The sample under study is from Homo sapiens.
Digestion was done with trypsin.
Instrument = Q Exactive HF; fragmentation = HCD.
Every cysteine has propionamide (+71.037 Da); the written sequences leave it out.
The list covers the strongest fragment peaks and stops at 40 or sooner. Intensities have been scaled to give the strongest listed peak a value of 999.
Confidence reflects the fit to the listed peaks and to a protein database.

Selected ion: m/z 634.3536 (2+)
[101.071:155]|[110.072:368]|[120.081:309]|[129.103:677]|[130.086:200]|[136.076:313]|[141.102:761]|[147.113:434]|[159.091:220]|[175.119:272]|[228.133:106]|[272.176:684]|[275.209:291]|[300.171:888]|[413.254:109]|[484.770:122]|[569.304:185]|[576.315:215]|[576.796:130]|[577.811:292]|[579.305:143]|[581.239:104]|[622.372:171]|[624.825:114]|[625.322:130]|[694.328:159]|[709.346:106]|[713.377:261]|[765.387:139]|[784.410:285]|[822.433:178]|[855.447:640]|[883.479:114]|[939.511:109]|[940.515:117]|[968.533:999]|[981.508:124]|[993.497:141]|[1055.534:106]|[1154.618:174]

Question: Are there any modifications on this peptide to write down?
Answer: No, nothing to report.

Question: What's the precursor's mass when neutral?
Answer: 1266.693 Da = 2 × (m/z − 1.00728).

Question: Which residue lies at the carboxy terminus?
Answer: Lysine, i.e. K.

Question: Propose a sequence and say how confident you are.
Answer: IWLAAHWDKK
Confidence: near certain, 99%

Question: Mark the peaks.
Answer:
968.533 → y(8)+
300.171 → b(2)+
272.176 → a(2)+
129.103 → y(1)-H2O+
855.447 → y(7)+
147.113 → y(1)+
110.072 → immonium H
577.811 → y(9)++
275.209 → y(2)+
784.410 → y(6)+
713.377 → y(5)+
159.091 → immonium W
576.315 → y(4)+
130.086 → y(1)-NH3+
1154.618 → y(9)+
993.497 → b(8)+
484.770 → y(8)++
413.254 → b(3)+

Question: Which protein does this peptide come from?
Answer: Double-strand-break repair protein rad21 homolog (RAD21, O60216), residues 17 to 26.